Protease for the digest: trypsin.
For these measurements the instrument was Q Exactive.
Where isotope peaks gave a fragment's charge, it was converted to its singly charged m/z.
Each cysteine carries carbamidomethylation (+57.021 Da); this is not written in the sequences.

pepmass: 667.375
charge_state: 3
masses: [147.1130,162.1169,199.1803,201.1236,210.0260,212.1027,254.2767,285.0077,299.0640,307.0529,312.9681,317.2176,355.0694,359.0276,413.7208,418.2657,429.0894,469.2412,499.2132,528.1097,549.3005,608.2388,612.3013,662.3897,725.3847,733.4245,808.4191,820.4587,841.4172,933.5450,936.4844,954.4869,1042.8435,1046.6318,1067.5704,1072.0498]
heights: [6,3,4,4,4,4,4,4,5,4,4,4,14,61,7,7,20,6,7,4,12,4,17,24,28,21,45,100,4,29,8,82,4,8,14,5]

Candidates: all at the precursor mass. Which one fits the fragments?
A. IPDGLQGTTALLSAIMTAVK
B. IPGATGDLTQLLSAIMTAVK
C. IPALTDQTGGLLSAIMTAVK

Final answer: B, IPGATGDLTQLLSAIMTAVK. Matched b and y ions by option: 11 for A, 13 for B and 11 for C.

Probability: 99%
Marked peaks: 147.11 = y1, 201.12 = y4-NH3++, 317.22 = y3, 418.27 = y4, 499.21 = internal-PGATGD, 549.30 = y5, 612.30 = b7, 662.39 = y6, 725.38 = b8, 733.42 = y7, 808.42 = b9-H2O, 820.46 = y8, 933.55 = y9, 936.48 = b10-H2O, 954.49 = b10, 1046.63 = y10, 1067.57 = b11